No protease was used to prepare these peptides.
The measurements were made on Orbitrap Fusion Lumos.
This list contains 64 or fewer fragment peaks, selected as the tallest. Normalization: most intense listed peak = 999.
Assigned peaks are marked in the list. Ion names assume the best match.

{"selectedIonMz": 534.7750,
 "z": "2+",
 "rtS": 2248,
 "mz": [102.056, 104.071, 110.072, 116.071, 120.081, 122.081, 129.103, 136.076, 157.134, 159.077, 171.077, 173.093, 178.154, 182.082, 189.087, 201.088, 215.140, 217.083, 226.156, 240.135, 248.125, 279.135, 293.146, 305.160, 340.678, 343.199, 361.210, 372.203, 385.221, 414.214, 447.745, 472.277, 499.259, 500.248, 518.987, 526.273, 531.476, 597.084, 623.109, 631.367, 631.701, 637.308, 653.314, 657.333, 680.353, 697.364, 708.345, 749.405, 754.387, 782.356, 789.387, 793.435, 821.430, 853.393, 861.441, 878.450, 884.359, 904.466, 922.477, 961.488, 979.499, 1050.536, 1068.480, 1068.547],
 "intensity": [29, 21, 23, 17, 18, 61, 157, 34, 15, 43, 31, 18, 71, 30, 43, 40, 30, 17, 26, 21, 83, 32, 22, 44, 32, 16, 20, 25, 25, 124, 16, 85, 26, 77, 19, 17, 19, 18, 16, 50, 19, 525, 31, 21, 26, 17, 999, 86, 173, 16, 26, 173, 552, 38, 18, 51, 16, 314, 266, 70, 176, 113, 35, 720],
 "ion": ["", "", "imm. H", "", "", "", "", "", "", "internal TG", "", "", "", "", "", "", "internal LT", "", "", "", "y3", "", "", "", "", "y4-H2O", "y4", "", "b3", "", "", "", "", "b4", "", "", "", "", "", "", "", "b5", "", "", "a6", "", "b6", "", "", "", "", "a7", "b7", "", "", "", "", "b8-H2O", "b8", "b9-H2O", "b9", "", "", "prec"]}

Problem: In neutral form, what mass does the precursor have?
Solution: Neutral mass = 2 × (m/z − 1.00728) = 1067.535 Da.

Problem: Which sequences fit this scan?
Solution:
1. RLDDHALTGA: 99%

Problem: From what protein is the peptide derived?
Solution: Transducin beta-like protein 3 (TBL3, Q12788), residues 615 to 624.